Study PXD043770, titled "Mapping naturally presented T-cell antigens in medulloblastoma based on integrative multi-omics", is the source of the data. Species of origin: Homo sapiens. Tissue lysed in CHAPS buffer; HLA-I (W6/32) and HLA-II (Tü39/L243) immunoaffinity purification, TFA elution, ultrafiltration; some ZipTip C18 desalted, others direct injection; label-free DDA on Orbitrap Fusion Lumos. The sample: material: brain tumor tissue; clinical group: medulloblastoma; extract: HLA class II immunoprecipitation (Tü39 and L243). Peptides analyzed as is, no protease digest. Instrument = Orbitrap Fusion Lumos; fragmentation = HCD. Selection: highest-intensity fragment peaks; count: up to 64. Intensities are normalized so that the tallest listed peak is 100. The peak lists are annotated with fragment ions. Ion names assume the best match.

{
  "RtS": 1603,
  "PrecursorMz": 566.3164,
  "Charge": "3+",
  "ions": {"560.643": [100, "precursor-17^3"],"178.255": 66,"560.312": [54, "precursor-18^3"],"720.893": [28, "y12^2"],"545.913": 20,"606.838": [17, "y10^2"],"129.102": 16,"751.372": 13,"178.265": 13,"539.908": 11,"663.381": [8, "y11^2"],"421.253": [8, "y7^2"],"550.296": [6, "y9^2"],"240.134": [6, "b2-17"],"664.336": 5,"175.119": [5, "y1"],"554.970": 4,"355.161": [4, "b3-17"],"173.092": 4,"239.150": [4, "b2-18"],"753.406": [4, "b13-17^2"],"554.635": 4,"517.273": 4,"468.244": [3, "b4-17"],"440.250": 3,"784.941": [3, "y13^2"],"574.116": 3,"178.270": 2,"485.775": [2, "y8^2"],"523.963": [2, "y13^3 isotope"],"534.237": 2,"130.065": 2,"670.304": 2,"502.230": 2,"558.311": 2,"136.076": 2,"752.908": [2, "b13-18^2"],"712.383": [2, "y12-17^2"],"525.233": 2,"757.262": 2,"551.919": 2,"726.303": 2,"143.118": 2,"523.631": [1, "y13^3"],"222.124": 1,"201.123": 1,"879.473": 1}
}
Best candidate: QKDILEEKRAVPDR
Confidence: 99%
Lower-ranked matches: nothing close
Calculated mass: 1695.9268 Da
Bonds covered: 8 of 13
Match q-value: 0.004
Observed mass: 1695.927 Da
Residues the ladder does not order: K8-D13